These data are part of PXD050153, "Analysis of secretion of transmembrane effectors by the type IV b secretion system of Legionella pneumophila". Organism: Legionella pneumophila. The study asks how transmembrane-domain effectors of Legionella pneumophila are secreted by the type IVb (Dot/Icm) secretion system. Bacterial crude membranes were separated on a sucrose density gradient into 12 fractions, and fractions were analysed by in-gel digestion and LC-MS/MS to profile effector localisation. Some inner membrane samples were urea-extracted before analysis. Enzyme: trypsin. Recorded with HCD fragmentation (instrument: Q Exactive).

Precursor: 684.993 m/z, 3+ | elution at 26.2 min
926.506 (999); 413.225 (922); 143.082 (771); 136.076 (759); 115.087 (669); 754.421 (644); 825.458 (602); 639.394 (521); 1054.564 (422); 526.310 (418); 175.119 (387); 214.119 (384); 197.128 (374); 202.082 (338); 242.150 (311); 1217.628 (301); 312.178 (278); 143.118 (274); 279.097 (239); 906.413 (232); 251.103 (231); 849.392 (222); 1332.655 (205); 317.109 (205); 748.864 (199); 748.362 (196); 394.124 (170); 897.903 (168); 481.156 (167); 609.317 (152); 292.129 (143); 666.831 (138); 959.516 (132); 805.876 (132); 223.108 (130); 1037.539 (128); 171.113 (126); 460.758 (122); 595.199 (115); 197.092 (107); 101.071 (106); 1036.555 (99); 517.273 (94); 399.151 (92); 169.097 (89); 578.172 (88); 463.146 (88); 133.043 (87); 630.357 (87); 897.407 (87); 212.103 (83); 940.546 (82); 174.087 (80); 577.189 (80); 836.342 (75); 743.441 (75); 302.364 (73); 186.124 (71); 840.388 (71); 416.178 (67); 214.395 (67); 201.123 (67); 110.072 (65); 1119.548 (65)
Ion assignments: y1 = 175.119; y2 = 312.178; y3 = 413.225; y4 = 526.310; y5 = 639.394; y6 = 754.421; y7 = 825.458; y8 = 926.506; y9 = 1054.564; y10 = 1217.628; y10²⁺ = 609.317; y11 = 1332.655; y11²⁺ = 666.831; y12²⁺ = 748.362; y13²⁺ = 805.876; y14²⁺ = 849.392; y15²⁺ = 906.413; b2 = 143.082; b3 = 242.150; b8 = 836.342; y9-H2O = 1036.555; y9-NH3 = 1037.539; y14-H2O²⁺ = 840.388; y15-H2O²⁺ = 897.407; y15-NH3²⁺ = 897.903; a2 = 115.087; internal AV-CO = 143.118; internal AV = 171.113; internal NS-CO = 174.087; internal VN-CO = 186.124; internal NS = 202.082; internal VN = 214.119; internal DY-CO = 251.103; internal DY = 279.097; internal YQ = 292.129; internal NSD = 317.109; internal DYD = 394.124; internal VNSD = 416.178; internal SDYD = 481.156; imm Q = 101.071; imm H = 110.072; imm Y = 136.076; y12²⁺ M+1 = 748.864
Candidate peptides:
1. AAVNSDYDYQTADLITHR (confidence 0.99)
Modifications: none
Calculated mass: 2051.9548 Da
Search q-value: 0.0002
Protein's organism: Legionella pneumophila